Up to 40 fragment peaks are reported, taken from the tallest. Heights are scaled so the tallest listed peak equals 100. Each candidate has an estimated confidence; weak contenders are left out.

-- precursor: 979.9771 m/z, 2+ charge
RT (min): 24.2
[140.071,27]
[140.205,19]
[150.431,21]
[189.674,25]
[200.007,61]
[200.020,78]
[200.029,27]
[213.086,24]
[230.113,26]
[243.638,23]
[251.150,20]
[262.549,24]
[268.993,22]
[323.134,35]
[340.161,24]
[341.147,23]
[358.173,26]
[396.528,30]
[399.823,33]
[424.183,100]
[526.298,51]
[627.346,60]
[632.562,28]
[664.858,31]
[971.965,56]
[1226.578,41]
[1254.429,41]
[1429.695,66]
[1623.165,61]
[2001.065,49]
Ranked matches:
1. QTQTATNSTQEAATHIEK: highly likely, 90%
Elemental formula: C79H131N25O33 | Monoisotopic mass: 1957.9341 Da | Share of listed intensity explained: 26% | Cleavages seen: 5 of 17 | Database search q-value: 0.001 | Precursor neutral mass: 1957.940 Da | Order not fixed by the main ion series: Q1-T2, T4-A5, T6-A13, H15-K18
Ions assigned: b(2)-NH3 = 213.086; b(2) = 230.113; b(3)-H2O = 340.161; b(3)-NH3 = 341.147; b(3) = 358.173; y(4) = 526.298; y(5) = 627.346; y(13) = 1429.695

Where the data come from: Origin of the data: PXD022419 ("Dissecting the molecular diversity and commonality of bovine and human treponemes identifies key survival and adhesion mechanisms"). Sample details: organism: Treponema phagedenis; material: cell pellet. The proteins were cleaved with trypsin. Instrument used: Q Exactive.